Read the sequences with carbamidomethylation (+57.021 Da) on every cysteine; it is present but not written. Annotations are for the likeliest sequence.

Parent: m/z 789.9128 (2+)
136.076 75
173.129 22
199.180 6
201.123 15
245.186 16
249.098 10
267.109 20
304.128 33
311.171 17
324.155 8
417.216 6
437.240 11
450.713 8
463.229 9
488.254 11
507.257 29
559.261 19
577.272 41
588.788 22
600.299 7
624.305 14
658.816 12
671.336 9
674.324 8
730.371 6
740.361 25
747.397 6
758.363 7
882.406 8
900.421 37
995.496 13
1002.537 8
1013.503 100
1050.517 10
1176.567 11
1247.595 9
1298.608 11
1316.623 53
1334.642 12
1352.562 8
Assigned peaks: y2 (245.186); b2 (267.109); b4 (463.229); b5 (577.272); b6 (674.324); b8 (900.421); b8++ (450.713); b9 (1013.503); b9++ (507.257); b10 (1176.567); b10++ (588.788); b11 (1247.595); b11++ (624.305); b12 (1334.642); b2-H2O (249.098); b5-H2O (559.261); b8-H2O (882.406); b9-H2O (995.496); b12-H2O (1316.623); b12-H2O++ (658.816); internal SI-CO (173.129); internal SI (201.123); internal PVN (311.171); internal PPE (324.155); internal PPEL (437.240); internal PPELY (600.299); internal PPELYA (671.336); imm(Y) (136.076)
First choice: EHPVNPPELYASIL - 0.99
Monoisotopic mass: 1577.8090 Da | Mass error: +1.3 ppm | Share of listed intensity explained: 82% | Bonds covered: 9 of 13 | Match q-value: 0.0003 | Protein: Uricase (SMACR_02127, A0A8S8ZWE1) | Neutral mass: 1577.811 Da

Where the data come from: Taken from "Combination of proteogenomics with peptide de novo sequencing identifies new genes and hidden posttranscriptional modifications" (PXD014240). The sample analysed here came from Sordaria macrospora. Experimental condition: strain: R19027 (wild type); genotype: wild type; genome: PRJNA391581; material: mycelium; time: 7 days; medium: BMM liquid medium; method: trypsin digestion, pH 8. enzyme=trypsin.